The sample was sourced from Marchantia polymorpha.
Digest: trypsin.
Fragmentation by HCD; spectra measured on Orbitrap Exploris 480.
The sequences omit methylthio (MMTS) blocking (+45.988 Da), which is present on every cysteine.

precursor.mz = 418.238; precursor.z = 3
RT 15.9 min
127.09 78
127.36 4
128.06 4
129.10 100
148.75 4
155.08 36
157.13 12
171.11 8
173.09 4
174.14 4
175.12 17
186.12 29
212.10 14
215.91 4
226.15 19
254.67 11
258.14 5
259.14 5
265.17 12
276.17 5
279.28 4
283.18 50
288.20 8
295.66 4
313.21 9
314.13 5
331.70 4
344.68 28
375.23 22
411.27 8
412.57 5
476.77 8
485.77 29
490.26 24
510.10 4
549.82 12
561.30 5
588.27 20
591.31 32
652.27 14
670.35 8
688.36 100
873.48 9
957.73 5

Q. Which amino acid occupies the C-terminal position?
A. Arginine, written R.

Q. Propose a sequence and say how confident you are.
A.
1. GPKPGKPTDVTR [secure]

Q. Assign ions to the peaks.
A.
y1 +R 175.12
y2 +T 276.17
y3 +V 375.23
y4 +D 490.26
y5 +T 591.31
y6 +P 688.36
y6 2+ 344.68
y8 +GK 873.48
y9 2+ +P 485.77
y10 2+ +K 549.82
b2 +GP 155.08
b3 +K 283.18
b7 2+ 331.70
y2-NH3 259.14
y6-H2O 670.35
y9-H2O 2+ 476.77
b3-H2O 265.17
a2 127.09
int(GK) 186.12
int(PK) 226.15
int(PTD) 314.13
int(KPGK) 411.27

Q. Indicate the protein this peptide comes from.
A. Clathrin light chain (AXG93_3661s1410, A0A176VMV7), residues 276 to 287.